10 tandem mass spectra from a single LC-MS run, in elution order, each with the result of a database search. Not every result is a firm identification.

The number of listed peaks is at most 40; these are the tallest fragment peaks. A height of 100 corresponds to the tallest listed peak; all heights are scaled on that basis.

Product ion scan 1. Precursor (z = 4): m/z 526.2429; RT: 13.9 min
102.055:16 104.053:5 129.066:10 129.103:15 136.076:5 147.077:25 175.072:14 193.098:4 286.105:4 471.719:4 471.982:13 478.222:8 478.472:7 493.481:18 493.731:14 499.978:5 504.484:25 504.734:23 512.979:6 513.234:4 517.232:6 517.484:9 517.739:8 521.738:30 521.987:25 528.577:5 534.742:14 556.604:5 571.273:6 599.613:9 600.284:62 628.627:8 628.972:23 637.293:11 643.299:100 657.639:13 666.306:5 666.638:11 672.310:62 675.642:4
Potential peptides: {"SSESKRETEYGPC[Carbamidomethyl]RREM": "90%"}
Mods: carbamidomethylation on C13
Intensity explained: 67%
Species: Homo sapiens
Annotation:
m/z 643.299: y15+++
m/z 600.284: y14+++
m/z 672.310: y16+++
m/z 521.738: precursor-H2O++++
m/z 504.484: y16++++
m/z 147.077: a2
m/z 521.987: precursor-NH3++++
m/z 504.734: y16++++ isotope
m/z 102.055: Imm-E
m/z 175.072: b2
m/z 534.742: y8++
m/z 517.739: b9++
m/z 571.273: y13+++
m/z 104.053: Imm-M
m/z 528.577: y12+++
m/z 136.076: Imm-Y
m/z 286.105: b3-H2O

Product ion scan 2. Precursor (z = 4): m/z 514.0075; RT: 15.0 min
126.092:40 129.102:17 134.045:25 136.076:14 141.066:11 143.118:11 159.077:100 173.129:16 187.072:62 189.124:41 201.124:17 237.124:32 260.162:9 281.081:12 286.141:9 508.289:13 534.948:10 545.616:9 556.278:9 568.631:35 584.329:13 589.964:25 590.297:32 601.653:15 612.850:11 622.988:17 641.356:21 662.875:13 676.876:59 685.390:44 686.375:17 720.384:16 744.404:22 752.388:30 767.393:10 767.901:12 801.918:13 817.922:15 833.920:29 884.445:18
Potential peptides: {"DAVTYTEHAKRKTVTAM[Oxidation]D": "90%"}
Mods: oxidation on M17
Intensity explained: 44%
Species: Homo sapiens
Annotation:
m/z 159.077: a2
m/z 187.072: b2
m/z 590.297: y15+++ isotope
m/z 752.388: y13++
m/z 833.920: y14++
m/z 134.045: y1
m/z 589.964: y15+++
m/z 884.445: y15++
m/z 622.988: y16+++
m/z 720.384: y13-CH4SO++
m/z 136.076: Imm-Y
m/z 801.918: y14-CH4SO++
m/z 281.081: y2
m/z 286.141: b3
m/z 556.278: y14+++

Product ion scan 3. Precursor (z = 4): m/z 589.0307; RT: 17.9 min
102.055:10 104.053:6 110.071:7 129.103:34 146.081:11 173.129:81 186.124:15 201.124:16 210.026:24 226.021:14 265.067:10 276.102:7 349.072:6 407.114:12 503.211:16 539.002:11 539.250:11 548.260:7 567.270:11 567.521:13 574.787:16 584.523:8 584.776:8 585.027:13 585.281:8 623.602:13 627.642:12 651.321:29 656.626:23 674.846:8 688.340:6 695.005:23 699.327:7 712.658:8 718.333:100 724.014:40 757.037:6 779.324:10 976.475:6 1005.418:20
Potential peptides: {"SLGKVGTRC[Carbamidomethyl]C[Carbamidomethyl]TKPESERMPC[Carbamidomethyl]": "90%"}
Mods: carbamidomethylation on C9, carbamidomethylation on C10 and carbamidomethylation on C20
Intensity explained: 61%
Species: Bos taurus
Annotation:
m/z 718.333: y18+++
m/z 173.129: a2
m/z 656.626: y16+++
m/z 1005.418: y8
m/z 503.211: y8++
m/z 201.124: b2
m/z 186.124: int GK
m/z 623.602: y15+++
m/z 567.521: y19++++ isotope
m/z 585.027: precursor-NH3++++ isotope
m/z 567.270: y19++++
m/z 539.002: y18++++
m/z 539.250: y18++++ isotope
m/z 779.324: y6
m/z 102.055: Imm-E
m/z 674.846: b12++
m/z 584.523: precursor-H2O++++
m/z 585.281: precursor-NH3++++ 2nd isotope
m/z 584.776: precursor-NH3++++
m/z 276.102: y2
m/z 699.327: y17+++
m/z 104.053: Imm-M

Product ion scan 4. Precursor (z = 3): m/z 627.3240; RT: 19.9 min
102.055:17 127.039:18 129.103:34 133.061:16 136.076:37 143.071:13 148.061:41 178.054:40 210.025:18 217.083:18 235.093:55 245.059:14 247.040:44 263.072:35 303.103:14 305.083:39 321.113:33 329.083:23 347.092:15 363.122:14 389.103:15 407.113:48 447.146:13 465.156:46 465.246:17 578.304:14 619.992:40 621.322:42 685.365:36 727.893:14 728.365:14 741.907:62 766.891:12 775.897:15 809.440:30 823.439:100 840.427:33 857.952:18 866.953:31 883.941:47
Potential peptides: {"LSEKAARARQEELYSE": "90%"}
Mods: none
Intensity explained: 48%
Species: Homo sapiens
Annotation:
m/z 823.439: b14++
m/z 741.907: b13++
m/z 235.093: y2
m/z 883.941: y15++
m/z 621.322: precursor-H2O+++
m/z 148.061: y1
m/z 136.076: Imm-Y
m/z 685.365: b12++
m/z 840.427: y14++
m/z 866.953: b15++
m/z 217.083: y2-H2O
m/z 857.952: b15-H2O++
m/z 102.055: Imm-E
m/z 775.897: y13++
m/z 766.891: y13-H2O++

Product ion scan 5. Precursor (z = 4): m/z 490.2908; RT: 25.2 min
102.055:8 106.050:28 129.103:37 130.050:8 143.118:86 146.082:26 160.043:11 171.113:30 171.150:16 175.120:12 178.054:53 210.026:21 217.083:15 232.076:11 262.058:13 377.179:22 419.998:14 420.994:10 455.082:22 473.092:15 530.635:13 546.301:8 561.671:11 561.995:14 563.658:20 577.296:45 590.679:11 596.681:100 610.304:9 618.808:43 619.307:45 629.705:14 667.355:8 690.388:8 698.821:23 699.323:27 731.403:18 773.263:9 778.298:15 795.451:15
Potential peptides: {"AVVVKKIETRDGKLVSES": "90%"}
Mods: none
Intensity explained: 39%
Species: Homo sapiens
Annotation:
m/z 596.681: y16+++
m/z 143.118: a2
m/z 171.113: b2
m/z 106.050: y1
m/z 563.658: y15+++
m/z 731.403: y13++
m/z 795.451: y14++
m/z 217.083: y2-H2O
m/z 629.705: y17+++
m/z 530.635: y14+++
m/z 667.355: y12++
m/z 102.055: Imm-E

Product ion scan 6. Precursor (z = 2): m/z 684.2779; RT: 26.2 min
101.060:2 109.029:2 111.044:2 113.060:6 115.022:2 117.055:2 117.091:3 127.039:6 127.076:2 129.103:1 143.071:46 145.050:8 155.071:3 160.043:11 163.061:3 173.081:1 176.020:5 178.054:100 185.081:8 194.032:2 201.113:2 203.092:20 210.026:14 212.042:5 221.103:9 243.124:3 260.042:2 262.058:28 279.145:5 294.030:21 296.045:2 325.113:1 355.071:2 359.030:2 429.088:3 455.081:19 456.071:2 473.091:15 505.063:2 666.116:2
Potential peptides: unidentified

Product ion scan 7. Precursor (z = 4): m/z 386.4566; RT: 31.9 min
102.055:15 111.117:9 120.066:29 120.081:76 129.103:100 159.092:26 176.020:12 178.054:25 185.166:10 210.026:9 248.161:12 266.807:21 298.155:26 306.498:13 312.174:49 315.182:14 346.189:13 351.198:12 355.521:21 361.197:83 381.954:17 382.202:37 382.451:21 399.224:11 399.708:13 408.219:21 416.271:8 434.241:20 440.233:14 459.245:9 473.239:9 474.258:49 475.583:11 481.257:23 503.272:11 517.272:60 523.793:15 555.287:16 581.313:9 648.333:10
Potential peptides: {"RKAGC[Carbamidomethyl]KNFFWKT": "95%"}
Mods: carbamidomethylation on C5
Intensity explained: 36%
Species: Homo sapiens
Annotation:
m/z 120.081: Imm-F
m/z 382.202: precursor-NH3++++
m/z 120.066: y1
m/z 159.092: Imm-W
m/z 382.451: precursor-NH3++++ isotope
m/z 408.219: b7++
m/z 434.241: y3
m/z 381.954: precursor-H2O++++
m/z 555.287: b9++
m/z 102.055: y1-H2O
m/z 399.708: b7-NH3++
m/z 248.161: y2
m/z 351.198: b6++
m/z 648.333: b10++
m/z 581.313: y4
m/z 473.239: b8-NH3++

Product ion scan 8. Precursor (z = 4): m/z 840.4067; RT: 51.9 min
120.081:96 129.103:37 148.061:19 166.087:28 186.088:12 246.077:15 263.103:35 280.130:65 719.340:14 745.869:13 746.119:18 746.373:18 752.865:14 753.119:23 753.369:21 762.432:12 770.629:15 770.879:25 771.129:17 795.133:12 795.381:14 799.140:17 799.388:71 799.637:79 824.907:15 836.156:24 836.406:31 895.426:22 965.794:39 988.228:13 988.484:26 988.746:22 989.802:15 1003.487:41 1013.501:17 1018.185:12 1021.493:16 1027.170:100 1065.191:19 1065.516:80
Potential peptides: not identified

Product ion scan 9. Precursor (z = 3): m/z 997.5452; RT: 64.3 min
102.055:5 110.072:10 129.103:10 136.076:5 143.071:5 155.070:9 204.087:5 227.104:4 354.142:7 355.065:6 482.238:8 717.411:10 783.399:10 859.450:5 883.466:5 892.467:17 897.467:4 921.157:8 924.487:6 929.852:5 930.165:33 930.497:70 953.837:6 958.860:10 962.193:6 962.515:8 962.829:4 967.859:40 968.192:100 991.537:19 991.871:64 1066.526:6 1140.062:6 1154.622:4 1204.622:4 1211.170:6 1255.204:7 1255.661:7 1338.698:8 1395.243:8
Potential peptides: none found

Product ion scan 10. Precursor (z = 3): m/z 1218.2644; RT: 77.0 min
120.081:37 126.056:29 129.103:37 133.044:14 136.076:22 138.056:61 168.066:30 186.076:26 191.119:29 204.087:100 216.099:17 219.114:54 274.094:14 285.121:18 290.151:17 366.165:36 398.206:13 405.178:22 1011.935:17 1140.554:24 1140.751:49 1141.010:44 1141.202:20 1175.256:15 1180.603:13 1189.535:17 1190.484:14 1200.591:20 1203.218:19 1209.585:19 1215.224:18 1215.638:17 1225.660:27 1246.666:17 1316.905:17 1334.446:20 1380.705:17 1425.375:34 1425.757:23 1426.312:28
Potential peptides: unidentified

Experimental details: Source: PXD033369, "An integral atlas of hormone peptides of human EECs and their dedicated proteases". The sample was prepared from Homo sapiens. The sample: genotype: wild type. Protease treatment was omitted before the peptides were measured. Which instrument? Orbitrap Exploris 480.